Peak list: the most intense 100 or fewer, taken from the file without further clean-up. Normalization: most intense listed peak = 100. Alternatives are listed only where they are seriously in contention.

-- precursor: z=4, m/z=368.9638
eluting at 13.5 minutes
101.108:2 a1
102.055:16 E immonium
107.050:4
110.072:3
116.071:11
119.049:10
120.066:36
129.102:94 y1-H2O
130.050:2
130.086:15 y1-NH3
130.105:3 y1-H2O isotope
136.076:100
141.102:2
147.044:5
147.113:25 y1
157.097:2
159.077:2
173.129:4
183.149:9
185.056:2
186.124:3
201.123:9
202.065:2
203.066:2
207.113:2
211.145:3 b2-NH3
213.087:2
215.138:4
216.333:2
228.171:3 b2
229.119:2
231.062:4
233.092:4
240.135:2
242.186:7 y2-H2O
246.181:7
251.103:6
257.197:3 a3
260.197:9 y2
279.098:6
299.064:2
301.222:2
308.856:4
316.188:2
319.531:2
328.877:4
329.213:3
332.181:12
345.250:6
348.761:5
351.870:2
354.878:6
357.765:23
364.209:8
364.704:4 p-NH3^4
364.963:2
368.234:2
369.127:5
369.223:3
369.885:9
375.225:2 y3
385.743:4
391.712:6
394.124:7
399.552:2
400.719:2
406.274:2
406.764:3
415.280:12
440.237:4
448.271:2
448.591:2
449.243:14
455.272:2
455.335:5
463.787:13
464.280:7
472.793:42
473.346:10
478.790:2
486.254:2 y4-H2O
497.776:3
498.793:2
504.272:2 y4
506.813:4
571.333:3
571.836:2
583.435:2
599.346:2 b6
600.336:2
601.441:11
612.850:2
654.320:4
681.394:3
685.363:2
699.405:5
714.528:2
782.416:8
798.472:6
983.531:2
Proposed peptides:
* KVGKADKEIEDLK | high
Chemical formula: C64H113N17O22; Intensity explained: 26%; Backbone bonds with an ion: 6 of 12; Observed mass: 1471.826 Da; Order taken from the database: K1-V2, G3-D6, K7-I9

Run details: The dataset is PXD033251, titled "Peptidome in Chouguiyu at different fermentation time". The specimen is from Siniperca chuatsi. Sample conditions: material: fermented fish (Chouguiyu); treatment: spontaneous fermentation; time: 8 days fermentation; extract: peptide extract (0.01 M HCl, ethanol deproteinised). Digestion protocol: none (no protease). Instrument used: Q Exactive HF. Fragmentation used: HCD.